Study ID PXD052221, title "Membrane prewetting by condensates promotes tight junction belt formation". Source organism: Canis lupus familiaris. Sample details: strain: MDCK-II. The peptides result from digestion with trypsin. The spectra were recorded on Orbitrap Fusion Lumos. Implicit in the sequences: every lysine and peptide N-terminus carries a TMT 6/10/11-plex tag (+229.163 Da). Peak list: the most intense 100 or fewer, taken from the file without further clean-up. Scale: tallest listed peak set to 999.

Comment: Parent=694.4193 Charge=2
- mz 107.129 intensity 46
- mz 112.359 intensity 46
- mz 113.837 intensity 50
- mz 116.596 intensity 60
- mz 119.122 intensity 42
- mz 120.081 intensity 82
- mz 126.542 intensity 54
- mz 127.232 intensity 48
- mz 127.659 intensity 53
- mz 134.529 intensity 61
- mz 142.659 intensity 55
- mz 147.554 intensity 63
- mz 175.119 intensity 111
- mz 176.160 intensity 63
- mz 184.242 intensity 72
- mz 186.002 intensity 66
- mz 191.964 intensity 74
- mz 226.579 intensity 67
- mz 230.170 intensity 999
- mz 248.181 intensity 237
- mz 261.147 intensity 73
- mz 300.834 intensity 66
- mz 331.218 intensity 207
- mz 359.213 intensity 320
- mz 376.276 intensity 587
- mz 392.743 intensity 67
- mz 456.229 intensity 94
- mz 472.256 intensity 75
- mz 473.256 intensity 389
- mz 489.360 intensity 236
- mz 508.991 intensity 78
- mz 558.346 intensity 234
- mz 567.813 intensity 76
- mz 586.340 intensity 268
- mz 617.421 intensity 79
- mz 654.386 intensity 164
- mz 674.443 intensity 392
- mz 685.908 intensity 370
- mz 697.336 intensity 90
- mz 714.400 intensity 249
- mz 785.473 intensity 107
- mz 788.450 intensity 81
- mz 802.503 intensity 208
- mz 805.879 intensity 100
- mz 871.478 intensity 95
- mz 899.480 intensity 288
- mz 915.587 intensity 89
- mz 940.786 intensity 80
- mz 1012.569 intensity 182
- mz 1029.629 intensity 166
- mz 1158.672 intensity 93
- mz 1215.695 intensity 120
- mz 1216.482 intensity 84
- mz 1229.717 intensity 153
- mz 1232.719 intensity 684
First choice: ENIQGQLK
P(correct): 99%
Theoretical neutral mass: 1386.8237 Da
Error: +0.3 ppm
Explained intensity: 61%
Bond coverage: 7 of 7
Measured neutral mass: 1386.824 Da
Order not fixed by the main ion series: none
Fragment annotation:
230.170  whole tag
331.218  a1
359.213  b1
376.276  y1
456.229  b2-NH3
473.256  b2
489.360  y2
558.346  a3
586.340  b3
617.421  y3
674.443  y4
685.908  parent-NH3(2+)
714.400  b4
785.473  y5-NH3
802.503  y5
899.480  b6
915.587  y6
1012.569  b7
1029.629  y7